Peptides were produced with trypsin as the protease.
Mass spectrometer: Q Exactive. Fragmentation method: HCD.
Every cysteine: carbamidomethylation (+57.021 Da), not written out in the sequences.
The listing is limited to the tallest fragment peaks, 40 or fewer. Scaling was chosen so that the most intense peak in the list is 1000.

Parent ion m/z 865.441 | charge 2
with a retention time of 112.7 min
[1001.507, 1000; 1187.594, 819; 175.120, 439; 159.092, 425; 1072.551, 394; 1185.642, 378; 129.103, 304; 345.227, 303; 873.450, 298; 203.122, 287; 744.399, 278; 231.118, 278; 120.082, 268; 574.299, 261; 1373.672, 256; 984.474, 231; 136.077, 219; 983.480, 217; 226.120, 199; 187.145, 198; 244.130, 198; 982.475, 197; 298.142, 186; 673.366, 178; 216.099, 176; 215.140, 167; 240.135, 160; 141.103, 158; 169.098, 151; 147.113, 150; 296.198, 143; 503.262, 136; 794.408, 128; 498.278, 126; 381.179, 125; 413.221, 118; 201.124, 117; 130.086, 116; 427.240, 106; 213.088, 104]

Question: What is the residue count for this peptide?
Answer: 16 residues long.

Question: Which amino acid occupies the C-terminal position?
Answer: Residue: arginine (R).

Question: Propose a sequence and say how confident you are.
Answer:
  VGSLWWQEAVAAAADR | confident

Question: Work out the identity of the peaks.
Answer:
a2: 129.10
imm(W): 159.09
y1: 175.12
internal SL: 201.12
b3-H2O: 226.12
b3: 244.13
y5: 503.26
y6: 574.30
y7: 673.37
y8: 744.40
y9: 873.45
y10-NH3: 984.47
y10: 1001.51
y11: 1187.59
y12: 1373.67

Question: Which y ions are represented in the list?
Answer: y1, y5, y6, y7, y8, y9, y10, y11 and y12.

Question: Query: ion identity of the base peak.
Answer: The identity of the m/z 1001.507 peak is y10: the last 10 residues (QEAVAAAADR), charge 1+.

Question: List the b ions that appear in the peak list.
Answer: b3.